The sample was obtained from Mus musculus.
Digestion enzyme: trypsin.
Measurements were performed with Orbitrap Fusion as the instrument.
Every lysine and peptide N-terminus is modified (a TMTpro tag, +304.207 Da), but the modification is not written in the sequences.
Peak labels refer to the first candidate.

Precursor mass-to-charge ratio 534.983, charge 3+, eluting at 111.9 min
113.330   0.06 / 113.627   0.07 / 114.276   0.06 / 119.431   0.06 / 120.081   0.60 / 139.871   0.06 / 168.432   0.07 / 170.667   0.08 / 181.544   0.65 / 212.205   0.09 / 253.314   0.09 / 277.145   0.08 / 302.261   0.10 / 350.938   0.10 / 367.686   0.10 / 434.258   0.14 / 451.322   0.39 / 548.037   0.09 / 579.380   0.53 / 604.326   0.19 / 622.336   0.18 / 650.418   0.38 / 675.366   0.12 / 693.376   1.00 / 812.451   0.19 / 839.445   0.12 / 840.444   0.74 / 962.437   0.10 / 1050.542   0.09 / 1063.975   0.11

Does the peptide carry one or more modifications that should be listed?
Modifications to report: none.

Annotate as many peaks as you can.
451.322 is y1; 579.380 is y3; 650.418 is y4; 434.258 is b1; 622.336 is b3; 693.376 is b4; 840.444 is b5; 604.326 is b3-18; 675.366 is b4-18; 812.451 is a5; 120.081 is immonium F

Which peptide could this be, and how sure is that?
ETSAFIAGAK
Probability correct: 99%

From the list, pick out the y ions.
y1, y3 and y4.

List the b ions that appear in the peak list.
b1, b3, b4 and b5.